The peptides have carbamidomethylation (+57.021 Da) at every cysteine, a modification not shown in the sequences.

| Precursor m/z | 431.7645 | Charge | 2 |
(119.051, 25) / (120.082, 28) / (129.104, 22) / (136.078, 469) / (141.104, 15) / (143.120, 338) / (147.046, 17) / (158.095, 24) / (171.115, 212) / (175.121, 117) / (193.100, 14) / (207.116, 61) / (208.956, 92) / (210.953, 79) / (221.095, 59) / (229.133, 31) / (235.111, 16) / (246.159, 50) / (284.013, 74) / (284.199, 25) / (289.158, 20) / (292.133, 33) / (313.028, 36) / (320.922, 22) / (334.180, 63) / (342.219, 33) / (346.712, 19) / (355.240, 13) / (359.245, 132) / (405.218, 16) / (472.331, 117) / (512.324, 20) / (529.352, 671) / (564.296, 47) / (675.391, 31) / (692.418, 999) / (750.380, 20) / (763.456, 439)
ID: VAYGLLAR
Reliability: secure
Alternative assignments: -
Precursor mass error: +8.3 ppm
Backbone bonds with an ion: 7 of 7
Measured neutral mass: 861.514 Da
Residues the ladder does not order: none
Matched peaks: {"y1": 175.12, "y2": 246.16, "y3": 359.25, "y4": 472.33, "y5": 529.35, "y6": 692.42, "y6²⁺": 346.71, "y7": 763.46, "b2": 171.12, "b3": 334.18, "y1-NH3": 158.10, "y2-NH3": 229.13, "y3-NH3": 342.22, "y5-NH3": 512.32, "y6-NH3": 675.39, "a2": 143.12, "int. YG-CO": 193.10, "int. AY-CO": 207.12, "int. YG": 221.10, "int. AY": 235.11, "int. GLL": 284.20, "int. AYG": 292.13, "int. GLLA": 355.24, "int. AYGL": 405.22, "Y immonium": 136.08}

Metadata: The sample originates from Homo sapiens. Fragmentation was done with HCD.